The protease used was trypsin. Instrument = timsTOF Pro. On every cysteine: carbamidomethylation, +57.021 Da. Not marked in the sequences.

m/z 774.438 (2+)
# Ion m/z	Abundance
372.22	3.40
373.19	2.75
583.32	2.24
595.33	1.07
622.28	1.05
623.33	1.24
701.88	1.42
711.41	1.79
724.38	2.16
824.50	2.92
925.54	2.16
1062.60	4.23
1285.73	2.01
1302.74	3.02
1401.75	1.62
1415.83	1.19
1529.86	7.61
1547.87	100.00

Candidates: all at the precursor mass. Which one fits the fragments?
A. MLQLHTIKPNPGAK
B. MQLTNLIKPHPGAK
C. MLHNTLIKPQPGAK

Answer A: MLQLHTIKPNPGAK.

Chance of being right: 0.99
Peak identities: 372.22 = y4+, 583.32 = y6+, 711.41 = y7+, 824.50 = y8+, 925.54 = y9+, 373.19 = b3+, 623.33 = b5+, 724.38 = b6+, 1062.60 = b9+, 1285.73 = y12-H2O+, 595.33 = a5+, 1547.87 = p+